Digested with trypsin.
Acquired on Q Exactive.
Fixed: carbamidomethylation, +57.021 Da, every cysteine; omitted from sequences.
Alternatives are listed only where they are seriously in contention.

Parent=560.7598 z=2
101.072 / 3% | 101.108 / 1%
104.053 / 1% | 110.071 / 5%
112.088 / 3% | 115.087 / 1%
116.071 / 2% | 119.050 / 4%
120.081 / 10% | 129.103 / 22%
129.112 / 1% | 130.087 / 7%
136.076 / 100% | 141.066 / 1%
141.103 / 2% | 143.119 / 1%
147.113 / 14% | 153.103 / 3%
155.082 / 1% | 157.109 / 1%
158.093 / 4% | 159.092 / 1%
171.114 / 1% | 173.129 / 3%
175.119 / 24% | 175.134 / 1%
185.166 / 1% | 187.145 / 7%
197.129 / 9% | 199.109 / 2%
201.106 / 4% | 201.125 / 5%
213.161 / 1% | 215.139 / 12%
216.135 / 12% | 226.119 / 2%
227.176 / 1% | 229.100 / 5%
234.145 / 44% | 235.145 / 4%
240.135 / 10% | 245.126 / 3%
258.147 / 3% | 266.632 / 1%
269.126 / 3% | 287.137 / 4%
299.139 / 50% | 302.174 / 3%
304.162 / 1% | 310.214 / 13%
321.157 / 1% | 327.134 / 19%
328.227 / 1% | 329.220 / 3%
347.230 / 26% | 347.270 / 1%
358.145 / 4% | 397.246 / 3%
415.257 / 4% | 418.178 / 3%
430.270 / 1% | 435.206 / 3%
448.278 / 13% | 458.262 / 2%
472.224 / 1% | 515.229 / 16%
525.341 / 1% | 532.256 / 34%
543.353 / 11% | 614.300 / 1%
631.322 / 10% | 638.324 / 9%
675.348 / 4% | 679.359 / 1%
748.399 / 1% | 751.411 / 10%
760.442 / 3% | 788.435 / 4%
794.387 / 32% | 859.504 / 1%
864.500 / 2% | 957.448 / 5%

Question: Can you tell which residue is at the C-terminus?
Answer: It is arginine (R).

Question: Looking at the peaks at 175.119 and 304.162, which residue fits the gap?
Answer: The gap is 129.043, which matches glutamate (E), residue mass 129.043.

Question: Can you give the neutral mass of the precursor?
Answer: 1119.505 Da, from (m/z − 1.00728) × 2.

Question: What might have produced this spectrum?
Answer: YYYVPMER
Confidence in the match: 0.99

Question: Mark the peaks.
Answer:
ion	m/z
Imm-M	104.053
Imm-R-NH3	112.088
Imm-R	129.112
Imm-Y	136.076
y1-H2O+	157.109
y1-NH3+	158.093
y1+	175.119
internal VP	197.129
internal PM-CO	201.106
internal PM	229.100
y4++	266.632
y2-NH3+	287.137
a2+	299.139
y2+	304.162
b2+	327.134
internal PME	358.145
y3-NH3+	418.178
y3+	435.206
y4-NH3+	515.229
y4+	532.256
y5-NH3+	614.300
y5+	631.322
y6+	794.387
y7+	957.448

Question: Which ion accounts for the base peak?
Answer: That peak, m/z 136.076, is Imm-Y: the immonium ion of tyrosine.

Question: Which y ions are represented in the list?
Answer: y1, y2, y3, y4, y5, y6 and y7.

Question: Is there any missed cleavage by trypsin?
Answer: Zero missed sites.

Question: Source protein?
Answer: Phenazine biosynthesis PhzC/PhzF protein (NCU11356, A7UWZ8), residues 232 to 239.